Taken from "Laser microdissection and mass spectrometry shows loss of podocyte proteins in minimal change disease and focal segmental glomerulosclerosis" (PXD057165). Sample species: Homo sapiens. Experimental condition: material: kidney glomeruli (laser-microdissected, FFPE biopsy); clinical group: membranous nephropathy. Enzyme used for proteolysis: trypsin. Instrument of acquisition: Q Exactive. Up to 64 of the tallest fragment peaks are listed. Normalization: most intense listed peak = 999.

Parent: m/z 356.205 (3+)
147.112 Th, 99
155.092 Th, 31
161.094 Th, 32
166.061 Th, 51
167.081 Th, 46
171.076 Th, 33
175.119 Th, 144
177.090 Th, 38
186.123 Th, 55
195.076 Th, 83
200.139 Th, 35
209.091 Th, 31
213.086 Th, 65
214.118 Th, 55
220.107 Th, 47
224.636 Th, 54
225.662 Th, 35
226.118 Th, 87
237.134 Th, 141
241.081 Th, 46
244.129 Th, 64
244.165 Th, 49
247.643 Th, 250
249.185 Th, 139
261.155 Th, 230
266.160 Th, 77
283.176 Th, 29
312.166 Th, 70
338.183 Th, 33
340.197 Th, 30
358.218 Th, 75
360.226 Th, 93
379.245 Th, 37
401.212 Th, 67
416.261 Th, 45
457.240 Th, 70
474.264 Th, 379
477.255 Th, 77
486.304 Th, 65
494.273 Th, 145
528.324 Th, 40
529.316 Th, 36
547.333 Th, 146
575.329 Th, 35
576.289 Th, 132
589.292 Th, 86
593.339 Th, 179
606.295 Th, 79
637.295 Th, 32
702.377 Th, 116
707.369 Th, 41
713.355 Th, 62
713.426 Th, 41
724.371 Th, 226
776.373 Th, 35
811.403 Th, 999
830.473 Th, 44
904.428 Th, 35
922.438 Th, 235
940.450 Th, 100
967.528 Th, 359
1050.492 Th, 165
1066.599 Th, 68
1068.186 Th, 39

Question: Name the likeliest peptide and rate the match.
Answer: VHKIN(+0.98)NVNK - confident, 99%

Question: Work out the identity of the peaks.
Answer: 147.112 y1, 237.134 b2, 244.129 y2-NH3, 261.155 y2, 360.226 y3, 379.245 int HKI, 457.240 y4-NH3, 474.264 y4, 494.273 int HKIN(+0.98), 575.329 b5-H2O, 589.292 y5, 593.339 b5, 702.377 y6, 830.473 y7, 967.528 y8, 1066.599 prec

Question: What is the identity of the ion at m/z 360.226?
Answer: The peak at m/z 360.226 is y3: the last 3 residues (VNK), charge 1+.

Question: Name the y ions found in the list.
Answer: y1, y2, y3, y4, y5, y6, y7 and y8.

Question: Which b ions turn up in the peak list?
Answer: b2 and b5.

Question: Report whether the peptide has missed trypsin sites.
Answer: After K3; 1 in total.